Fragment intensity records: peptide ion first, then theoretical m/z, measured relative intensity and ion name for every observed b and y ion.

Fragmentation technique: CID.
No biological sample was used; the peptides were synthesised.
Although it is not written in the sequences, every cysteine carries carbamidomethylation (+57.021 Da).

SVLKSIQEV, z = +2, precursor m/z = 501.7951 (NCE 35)
{187.108, 40.3} (b_2)
{247.129, 18.8} (y_2)
{258.163, 2.1} (b_5^2)
{300.192, 11.4} (b_3)
{352.203, 0.7} (y_6^2)
{375.187, 33.1} (y_3)
{378.734, 4.6} (b_7^2)
{408.745, 11.3} (y_7^2)
{428.287, 26.5} (b_4)
{443.256, 99.8} (b_8^2)
{458.279, 10.5} (y_8^2)
{488.271, 5.7} (y_4)
{515.319, 3.0} (b_5)
{575.304, 24.6} (y_5)
{628.403, 21.5} (b_6)
{703.398, 21.8} (y_6)
{756.461, 66.0} (b_7)
{816.483, 100.0} (y_7)
{885.504, 46.5} (b_8)

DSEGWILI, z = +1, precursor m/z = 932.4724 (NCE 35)
{332.109, 0.2} (b_3)
{358.270, 0.5} (y_3)
{389.130, 0.6} (b_4)
{544.349, 0.9} (y_4)
{575.210, 16.6} (b_5)
{601.371, 1.5} (y_5)
{688.294, 76.4} (b_6)
{730.413, 3.6} (y_6)
{801.378, 100.0} (b_7)
{817.445, 1.2} (y_7)

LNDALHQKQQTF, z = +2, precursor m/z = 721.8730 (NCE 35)
{228.134, 2.8} (b_2)
{267.134, 6.5} (y_2)
{343.161, 11.2} (b_3)
{390.206, 0.3} (y_6^2)
{395.193, 5.2} (y_3)
{414.198, 13.4} (b_4)
{458.735, 7.6} (y_7^2)
{460.751, 1.1} (b_8^2)
{515.277, 6.1} (y_8^2)
{523.251, 6.4} (y_4)
{524.780, 8.6} (b_9^2)
{527.282, 9.1} (b_5)
{550.796, 21.3} (y_9^2)
{588.810, 55.6} (b_10^2)
{608.309, 15.8} (y_10^2)
{639.333, 100.0} (b_11^2)
{651.346, 28.1} (y_5)
{664.341, 37.9} (b_6)
{665.331, 16.3} (y_11^2)
{779.405, 25.5} (y_6)
{792.400, 34.4} (b_7)
{916.464, 49.7} (y_7)
{920.495, 27.5} (b_8)
{1029.548, 12.7} (y_8)
{1048.553, 13.7} (b_9)
{1100.585, 5.1} (y_9)
{1176.612, 9.7} (b_10)
{1215.612, 3.7} (y_10)
{1329.655, 0.1} (y_11)

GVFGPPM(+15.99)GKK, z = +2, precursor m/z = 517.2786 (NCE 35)
{147.113, 0.3} (y_1)
{157.097, 1.0} (b_2)
{275.208, 0.3} (y_2)
{304.166, 3.2} (b_3)
{332.229, 1.9} (y_3)
{337.189, 5.4} (y_6^2)
{361.187, 6.4} (b_4)
{365.699, 7.7} (y_7^2)
{439.234, 100.0} (y_8^2)
{444.226, 0.1} (b_9^2)
{458.240, 0.3} (b_5)
{479.265, 0.4} (y_4)
{488.768, 2.4} (y_9^2)
{555.293, 0.7} (b_6)
{576.317, 2.1} (y_5)
{673.370, 27.3} (y_6)
{702.328, 1.4} (b_7)
{730.392, 28.6} (y_7)
{759.349, 0.5} (b_8)
{877.460, 10.8} (y_8)
{887.444, 5.3} (b_9)

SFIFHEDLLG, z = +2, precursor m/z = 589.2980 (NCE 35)
{189.123, 6.0} (y_2)
{235.108, 2.7} (b_2)
{302.207, 1.6} (y_3)
{342.172, 0.8} (y_6^2)
{348.192, 1.8} (b_3)
{381.184, 0.2} (b_6^2)
{417.234, 0.4} (y_4)
{438.698, 0.4} (b_7^2)
{472.248, 2.7} (y_8^2)
{495.240, 17.3} (b_8^2)
{495.260, 17.3} (b_4)
{546.277, 1.4} (y_5)
{551.782, 100.0} (b_9^2)
{632.319, 2.2} (b_5)
{683.336, 2.2} (y_6)
{761.362, 2.4} (b_6)
{830.404, 4.3} (y_7)
{876.389, 5.1} (b_7)
{943.488, 6.4} (y_8)
{989.473, 59.7} (b_8)
{1102.557, 0.3} (b_9)

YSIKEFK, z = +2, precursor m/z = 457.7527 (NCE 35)
{147.113, 10.4} (y_1)
{251.103, 34.6} (b_2)
{276.163, 19.8} (y_4^2)
{294.181, 95.6} (y_2)
{311.166, 1.9} (b_5^2)
{332.705, 17.1} (y_5^2)
{364.187, 4.3} (b_3)
{376.221, 52.6} (y_6^2)
{384.700, 2.0} (b_6^2)
{423.224, 22.1} (y_3)
{492.282, 14.3} (b_4)
{551.319, 57.0} (y_4)
{621.324, 82.3} (b_5)
{664.403, 100.0} (y_5)
{751.435, 63.3} (y_6)
{768.393, 36.6} (b_6)

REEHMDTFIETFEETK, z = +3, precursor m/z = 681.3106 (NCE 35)
{208.100, 0.2} (b_3^2)
{248.160, 6.3} (y_2)
{276.630, 4.6} (b_4^2)
{286.151, 4.4} (b_2)
{327.161, 0.5} (y_5^2)
{342.150, 5.0} (b_5^2)
{377.203, 4.4} (y_3)
{399.664, 47.8} (b_6^2)
{415.194, 5.4} (b_3)
{442.206, 10.6} (y_7^2)
{450.187, 43.8} (b_7^2)
{498.748, 3.9} (y_8^2)
{506.246, 11.5} (y_4)
{523.722, 77.3} (b_8^2)
{552.253, 29.2} (b_4)
{572.282, 3.6} (y_9^2)
{580.264, 37.9} (b_9^2)
{622.806, 2.5} (y_10^2)
{644.785, 68.7} (b_10^2)
{653.314, 36.7} (y_5)
{683.293, 1.5} (b_5)
{695.309, 9.9} (b_11^2)
{745.840, 5.8} (y_12^2)
{754.362, 53.8} (y_6)
{768.843, 6.2} (b_12^2)
{798.320, 10.2} (b_6)
{814.369, 2.4} (y_13^2)
{833.364, 19.3} (b_13^2)
{878.890, 2.8} (y_14^2)
{883.404, 100.0} (y_7)
{897.886, 31.1} (b_14^2)
{899.368, 13.0} (b_7)
{943.412, 0.7} (y_15^2)
{948.409, 10.7} (b_15^2)
{996.488, 53.5} (y_8)
{1046.436, 19.0} (b_8)
{1143.557, 15.1} (y_9)
{1159.520, 5.0} (b_9)
{1244.604, 10.5} (y_10)
{1288.563, 1.0} (b_10)
{1359.631, 6.1} (y_11)
{1389.610, 0.5} (b_11)
{1490.672, 1.6} (y_12)
{1536.679, 0.2} (b_12)

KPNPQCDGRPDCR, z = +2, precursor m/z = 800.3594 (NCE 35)
{335.150, 52.4} (y_2)
{547.229, 2.7} (y_4)
{687.786, 100.0} (y_11^2)
{736.312, 17.6} (y_12^2)
{760.352, 38.6} (y_6)
{840.367, 20.6} (b_7)
{1053.489, 5.3} (b_9)
{1150.542, 3.8} (b_10)
{1265.569, 39.0} (b_11)